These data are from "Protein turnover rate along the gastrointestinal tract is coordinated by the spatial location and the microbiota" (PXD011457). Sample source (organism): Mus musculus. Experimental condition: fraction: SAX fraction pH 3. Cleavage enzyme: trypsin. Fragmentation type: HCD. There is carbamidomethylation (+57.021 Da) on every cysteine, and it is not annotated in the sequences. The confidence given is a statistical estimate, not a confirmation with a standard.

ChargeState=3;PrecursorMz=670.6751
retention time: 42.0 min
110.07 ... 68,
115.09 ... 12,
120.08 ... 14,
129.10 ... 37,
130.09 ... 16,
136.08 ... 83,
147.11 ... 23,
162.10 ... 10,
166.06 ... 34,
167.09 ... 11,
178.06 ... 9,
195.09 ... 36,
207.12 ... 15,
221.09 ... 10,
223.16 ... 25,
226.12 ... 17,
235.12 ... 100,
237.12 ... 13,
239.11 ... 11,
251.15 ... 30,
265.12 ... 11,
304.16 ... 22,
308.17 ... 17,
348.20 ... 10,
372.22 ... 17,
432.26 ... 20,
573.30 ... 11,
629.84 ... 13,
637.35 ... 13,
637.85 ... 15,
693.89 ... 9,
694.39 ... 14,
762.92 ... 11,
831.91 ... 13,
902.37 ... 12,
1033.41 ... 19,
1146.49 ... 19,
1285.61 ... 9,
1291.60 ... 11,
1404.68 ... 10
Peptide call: PHLTYLTEYRSYNPQK
How sure: 85%
Theoretical neutral mass: 2009.0007 Da | Species: Mus musculus | Residues whose order the peaks leave open: P1-H2, T4-L6, T7-N13, P14-Q15
Assignments:
235.12 → b_2
136.08 → Imm-Y
110.07 → Imm-H
129.10 → y_1-H2O
251.15 → internal HL
223.16 → internal HL-CO
147.11 → y_1
226.12 → internal PQ
372.22 → y_3
130.09 → y_1-NH3
207.12 → a_2
237.12 → internal TY-CO
831.91 → y_13(2+)
265.12 → internal TY
348.20 → b_3
1285.61 → y_10